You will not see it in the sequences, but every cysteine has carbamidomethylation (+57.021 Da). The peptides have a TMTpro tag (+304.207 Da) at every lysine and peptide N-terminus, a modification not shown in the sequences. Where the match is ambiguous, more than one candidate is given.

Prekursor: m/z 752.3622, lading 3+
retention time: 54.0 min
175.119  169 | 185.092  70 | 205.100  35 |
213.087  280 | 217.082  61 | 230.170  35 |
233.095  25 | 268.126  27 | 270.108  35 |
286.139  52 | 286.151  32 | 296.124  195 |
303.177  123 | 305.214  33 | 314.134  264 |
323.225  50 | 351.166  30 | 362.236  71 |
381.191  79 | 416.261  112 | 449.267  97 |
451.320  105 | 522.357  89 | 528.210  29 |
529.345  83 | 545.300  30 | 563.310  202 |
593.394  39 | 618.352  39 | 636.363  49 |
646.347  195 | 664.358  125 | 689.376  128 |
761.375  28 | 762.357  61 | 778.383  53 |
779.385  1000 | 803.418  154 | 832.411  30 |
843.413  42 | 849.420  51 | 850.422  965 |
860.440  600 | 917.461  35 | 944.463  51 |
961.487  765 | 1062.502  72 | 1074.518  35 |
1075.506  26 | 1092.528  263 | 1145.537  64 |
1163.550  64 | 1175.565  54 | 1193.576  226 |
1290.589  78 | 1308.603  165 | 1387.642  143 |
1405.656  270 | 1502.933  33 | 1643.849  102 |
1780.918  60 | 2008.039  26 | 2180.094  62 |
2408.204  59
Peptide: GSNTDAPDTMTGNCLLQR, 99%
Formula: C84[13C]7H152N26[15N]2O34S2
Cleavages seen: 17 of 17
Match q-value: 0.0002
Species: Rattus norvegicus
Observed mass: 2254.065 Da
Order not fixed by the main ion series: none
Annotation:
175.119	y1
303.177	y2
416.261	y3
529.345	y4
689.376	y5
803.418	y6
860.440	y7
961.487	y8
1092.528	y9
1193.576	y10
1308.603	y11
1405.656	y12
362.236	b1
449.267	b2
563.310	b3
664.358	b4
779.385	b5
850.422	b6
1062.502	b8
1163.550	b9
286.151	y2-NH3
843.413	y7-NH3
944.463	y8-NH3
1074.518	y9-H2O
1075.506	y9-NH3
1175.565	y10-H2O
1290.589	y11-H2O
1387.642	y12-H2O
545.300	b3-H2O
646.347	b4-H2O
761.375	b5-H2O
762.357	b5-NH3
832.411	b6-H2O
1145.537	b9-H2O
636.363	a4
185.092	internal-PD-CO
205.100	internal-TM-CO
213.087	internal-PD
217.082	internal-TD
233.095	internal-TM
296.124	internal-PDT-H2O
314.134	internal-PDT
305.214	whole tag

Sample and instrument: Sample organism: Rattus norvegicus. Conditions of this sample: material: hippocampus; time: young adult (8 weeks old at start); tmt mix: ethanol gavage and water gavage rats; fraction: 16. enzyme=trypsin. Run on Q Exactive HF.